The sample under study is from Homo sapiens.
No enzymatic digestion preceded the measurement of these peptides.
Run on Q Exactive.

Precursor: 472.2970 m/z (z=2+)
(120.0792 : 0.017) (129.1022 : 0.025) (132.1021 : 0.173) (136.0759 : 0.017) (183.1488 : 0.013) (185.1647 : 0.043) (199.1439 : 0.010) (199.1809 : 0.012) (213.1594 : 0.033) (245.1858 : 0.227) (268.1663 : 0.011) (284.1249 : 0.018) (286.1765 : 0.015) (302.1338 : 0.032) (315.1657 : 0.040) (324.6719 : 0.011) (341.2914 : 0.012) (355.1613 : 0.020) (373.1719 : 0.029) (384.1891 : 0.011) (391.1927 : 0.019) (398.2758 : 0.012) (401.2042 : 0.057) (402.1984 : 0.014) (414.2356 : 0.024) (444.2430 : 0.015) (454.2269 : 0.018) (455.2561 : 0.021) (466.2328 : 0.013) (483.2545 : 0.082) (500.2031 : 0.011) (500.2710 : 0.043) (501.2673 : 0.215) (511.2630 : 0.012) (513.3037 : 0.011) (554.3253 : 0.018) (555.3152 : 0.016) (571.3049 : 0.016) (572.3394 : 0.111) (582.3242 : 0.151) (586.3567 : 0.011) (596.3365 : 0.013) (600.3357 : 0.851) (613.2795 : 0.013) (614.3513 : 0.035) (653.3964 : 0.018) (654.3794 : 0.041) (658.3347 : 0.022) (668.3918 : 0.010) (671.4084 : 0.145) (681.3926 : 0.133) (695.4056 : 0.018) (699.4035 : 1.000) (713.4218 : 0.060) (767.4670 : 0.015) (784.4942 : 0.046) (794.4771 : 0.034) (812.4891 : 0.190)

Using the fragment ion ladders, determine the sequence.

The precursor is at m/z 472.2970, its charge is 2+, and its neutral mass is 942.579 Da.

b series from the N-terminal end, starting value H+ (1.007):
b? 315.1657: +314.1584 = a gap consistent with K + W
b? 402.1984: +87.0327 = S
b? 501.2673: +99.0689 = V
b? 600.3357: +99.0684 = V
b? 699.4035: +99.0678 = V
b? 812.4891: +113.0856 = L/I
End of the b ladder to MH+ - H2O: 113.09 = L/I

Sequence with mass gaps: [314.1584 Da]SVVVLL. Leu and Ile weigh the same, so both are written L.

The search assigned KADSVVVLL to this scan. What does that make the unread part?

The gap of 314.1584 is KAD, calculated 314.159.
Whole peptide: calculated 942.575 Da, measured 942.579.

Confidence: confident
Peak identities:
  132.1021 y1
  185.1647 internal VL-CO
  199.1439 internal VV
  213.1594 internal VL
  245.1858 y2
  268.1663 internal SVV-H2O
  284.1249 internal DSV-H2O
  286.1765 internal SVV
  302.1338 internal DSV
  315.1657 b3
  373.1719 internal ADSV
  384.1891 b4-H2O
  401.2042 internal DSVV
  402.1984 b4
  483.2545 b5-H2O
  501.2673 b5
  572.3394 a6
  582.3242 b6-H2O
  600.3357 b6
  671.4084 a7
  681.3926 b7-H2O
  699.4035 b7
  784.4942 a8
  794.4771 b8-H2O
  812.4891 b8